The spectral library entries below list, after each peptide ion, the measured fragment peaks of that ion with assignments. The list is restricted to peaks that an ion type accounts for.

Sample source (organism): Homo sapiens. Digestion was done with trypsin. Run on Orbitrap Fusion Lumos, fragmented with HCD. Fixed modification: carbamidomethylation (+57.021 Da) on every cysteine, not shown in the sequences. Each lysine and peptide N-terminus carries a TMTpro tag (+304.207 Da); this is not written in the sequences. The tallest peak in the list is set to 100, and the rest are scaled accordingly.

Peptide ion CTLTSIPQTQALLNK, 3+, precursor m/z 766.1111
  m/z 198.123 intensité 5 = int(PQ-CO)
  m/z 212.103 intensité 4 = int(QT-H2O)
  m/z 226.118 intensité 40 = int(PQ)
  m/z 230.113 intensité 7 = int(QT)
  m/z 301.150 intensité 12 = int(TQA)
  m/z 305.214 intensité 11 = whole tag
  m/z 309.155 intensité 21 = int(PQT-H2O)
  m/z 327.166 intensité 25 = int(PQT)
  m/z 451.320 intensité 39 = y1
  m/z 455.225 intensité 26 = int(PQTQ)
  m/z 465.246 intensité 8 = b1
  m/z 526.262 intensité 32 = int(PQTQA)
  m/z 548.335 intensité 8 = y2-NH3
  m/z 565.363 intensité 100 = y2
  m/z 566.293 intensité 16 = b2
  m/z 639.347 intensité 6 = int(PQTQAL)
  m/z 658.897 intensité 7 = y9++
  m/z 659.399 intensité 9 = y9++ isotope
  m/z 661.420 intensité 8 = y3-NH3
  m/z 678.447 intensité 70 = y3
  m/z 679.377 intensité 22 = b3
  m/z 762.413 intensité 4 = b4-H2O
  m/z 780.425 intensité 26 = b4
  m/z 791.531 intensité 34 = y4
  m/z 839.462 intensité 6 = a5
  m/z 849.446 intensité 60 = b5-H2O
  m/z 862.568 intensité 21 = y5
  m/z 867.457 intensité 60 = b5
  m/z 952.547 intensité 19 = a6
  m/z 962.530 intensité 66 = b6-H2O
  m/z 980.540 intensité 93 = b6
  m/z 990.630 intensité 7 = y6
  m/z 1091.676 intensité 5 = y7
  m/z 1092.679 intensité 6 = y7 isotope
  m/z 1205.652 intensité 7 = b8
  m/z 1206.655 intensité 7 = b8 isotope
  m/z 1316.789 intensité 9 = y9
  m/z 1317.790 intensité 12 = y9 isotope
How sure: very high, 99%

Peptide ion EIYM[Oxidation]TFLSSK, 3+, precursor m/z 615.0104
  m/z 120.081 intensité 65 = F immonium
  m/z 136.076 intensité 32 = Y immonium
  m/z 201.123 intensité 5 = int(LS)
  m/z 231.080 intensité 23 = int(M[Oxidation]T-H2O)
  m/z 249.090 intensité 6 = int(M[Oxidation]T)
  m/z 305.214 intensité 6 = whole tag
  m/z 434.257 intensité 27 = b1
  m/z 451.320 intensité 40 = y1
  m/z 519.346 intensité 4 = a2
  m/z 538.352 intensité 50 = y2
  m/z 547.341 intensité 65 = b2
  m/z 607.373 intensité 8 = y3-H2O
  m/z 625.384 intensité 89 = y3
  m/z 682.409 intensité 8 = a3
  m/z 692.394 intensité 5 = b3-H2O
  m/z 710.404 intensité 100 = b3
  m/z 720.458 intensité 4 = y4-H2O
  m/z 738.468 intensité 43 = y4
  m/z 793.440 intensité 8 = b4-CH4SO
  m/z 857.438 intensité 23 = b4
  m/z 894.490 intensité 6 = b5-CH4SO
  m/z 940.477 intensité 30 = b5-H2O
  m/z 958.486 intensité 25 = b5
  m/z 1105.553 intensité 6 = b6
  m/z 1106.558 intensité 7 = b6 isotope
How sure: very high, 99%

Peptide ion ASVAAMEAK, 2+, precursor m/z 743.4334
  m/z 305.214 intensité 41 = whole tag
  m/z 329.182 intensité 5 = int(SVAA)
  m/z 348.257 intensité 18 = a1
  m/z 376.252 intensité 72 = b1
  m/z 445.273 intensité 5 = b2-H2O
  m/z 451.320 intensité 93 = y1
  m/z 463.284 intensité 59 = b2
  m/z 504.347 intensité 7 = y2-H2O
  m/z 522.357 intensité 72 = y2
  m/z 534.357 intensité 25 = a3
  m/z 544.341 intensité 17 = b3-H2O
  m/z 562.352 intensité 64 = b3
  m/z 633.389 intensité 99 = b4
  m/z 651.399 intensité 53 = y3
  m/z 676.432 intensité 7 = a5
  m/z 704.426 intensité 95 = b5
  m/z 734.428 intensité 24 = precursor-H2O++
  m/z 782.440 intensité 54 = y4
  m/z 807.473 intensité 11 = a6
  m/z 835.467 intensité 65 = b6
  m/z 853.477 intensité 63 = y5
  m/z 924.514 intensité 63 = y6
  m/z 936.515 intensité 9 = a7
  m/z 964.509 intensité 100 = b7
  m/z 1023.582 intensité 23 = y7
  m/z 1035.546 intensité 56 = b8
  m/z 1110.614 intensité 60 = y8
How sure: very high, 99%

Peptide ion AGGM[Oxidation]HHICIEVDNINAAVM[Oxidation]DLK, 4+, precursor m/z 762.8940
  m/z 186.087 intensité 7 = int(NA)
  m/z 228.134 intensité 5 = int(NI)
  m/z 247.111 intensité 4 = int(VM[Oxidation])
  m/z 257.124 intensité 5 = int(NAA)
  m/z 263.069 intensité 13 = int(M[Oxidation]D)
  m/z 305.214 intensité 5 = whole tag
  m/z 362.138 intensité 9 = int(VM[Oxidation]D)
  m/z 376.154 intensité 5 = int(M[Oxidation]DL)
  m/z 413.737 intensité 10 = y4++
  m/z 442.230 intensité 7 = int(VDNI)
  m/z 451.320 intensité 73 = y1
  m/z 456.228 intensité 12 = b6++
  m/z 476.234 intensité 11 = b10+++
  m/z 512.769 intensité 13 = b7++
  m/z 547.599 intensité 11 = b12+++
  m/z 564.404 intensité 44 = y2
  m/z 585.614 intensité 16 = b13+++
  m/z 592.785 intensité 16 = b8++
  m/z 623.308 intensité 10 = b14+++
  m/z 623.643 intensité 16 = b14+++ isotope
  m/z 649.327 intensité 15 = b9++
  m/z 679.431 intensité 50 = y3
  m/z 685.002 intensité 26 = b16+++
  m/z 710.391 intensité 4 = b5-CH4SO
  m/z 713.848 intensité 44 = b10++
  m/z 774.388 intensité 8 = b5
  m/z 820.896 intensité 43 = b12++
  m/z 826.466 intensité 40 = y4
  m/z 861.536 intensité 15 = y5-CH4SO
  m/z 868.912 intensité 7 = b13-H2O++
  m/z 869.410 intensité 10 = b13-NH3++
  m/z 877.917 intensité 100 = b13++
  m/z 911.448 intensité 7 = b6
  m/z 925.535 intensité 14 = y5
  m/z 932.573 intensité 6 = y6-CH4SO
  m/z 934.459 intensité 17 = b14++
  m/z 991.480 intensité 12 = b15++
  m/z 996.570 intensité 5 = y6
  m/z 1024.531 intensité 7 = b7
  m/z 1026.999 intensité 9 = b16++
How sure: very high, 99%